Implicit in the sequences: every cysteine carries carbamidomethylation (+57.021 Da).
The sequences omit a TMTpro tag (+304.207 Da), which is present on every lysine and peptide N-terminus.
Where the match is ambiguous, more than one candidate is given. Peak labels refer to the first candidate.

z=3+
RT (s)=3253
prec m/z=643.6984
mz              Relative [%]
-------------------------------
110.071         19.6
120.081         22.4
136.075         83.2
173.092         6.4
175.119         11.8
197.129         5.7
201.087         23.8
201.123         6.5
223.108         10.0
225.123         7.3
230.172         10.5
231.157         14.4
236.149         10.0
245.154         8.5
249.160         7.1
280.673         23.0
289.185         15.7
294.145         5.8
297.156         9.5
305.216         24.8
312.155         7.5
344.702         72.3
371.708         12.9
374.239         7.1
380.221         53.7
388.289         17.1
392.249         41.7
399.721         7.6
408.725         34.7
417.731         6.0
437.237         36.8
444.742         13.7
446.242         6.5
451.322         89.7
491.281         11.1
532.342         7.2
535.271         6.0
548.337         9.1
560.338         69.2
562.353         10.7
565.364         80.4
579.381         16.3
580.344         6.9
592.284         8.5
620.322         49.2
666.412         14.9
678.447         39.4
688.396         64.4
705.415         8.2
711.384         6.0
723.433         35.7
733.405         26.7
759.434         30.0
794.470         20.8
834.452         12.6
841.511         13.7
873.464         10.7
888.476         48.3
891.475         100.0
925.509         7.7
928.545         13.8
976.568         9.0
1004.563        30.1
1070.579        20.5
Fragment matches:
* 451.322 = y1 +K
* 565.364 = y2 +N
* 678.447 = y3 +L
* 841.511 = y4 +Y
* 928.545 = y5 +S
* 392.249 = b1 +S
* 560.338 = b3 +PA
* 688.396 = b4 +Q
* 759.434 = b5 +A
* 888.476 = b6 +E
* 548.337 = y2-17
* 1070.579 = b8-18
* 532.342 = a3
* 173.092 = int AE-28
* 201.087 = int AE
* 201.123 = int LS
* 297.156 = int PAQ
* 136.075 = imm. Y
* 305.216 = whole tag
Best candidate: SPAQAELSYLNK - 90%
Mods: only the fixed ones
Formula: C74[13C]14H143N17[15N]4O26
Theoretical neutral mass: 1928.0864 Da
Matched intensity: 45%
Cleavages seen: 10 of 11
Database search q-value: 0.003
From protein: Band 4.1-like protein 4B (EPB41L4B, Q9H329)
Residues: 254-265

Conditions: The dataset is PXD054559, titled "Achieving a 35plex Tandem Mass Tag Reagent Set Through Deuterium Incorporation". The specimen is from Homo sapiens. Sample conditions: material: cells. The sample was digested using trypsin. Fragmented by HCD.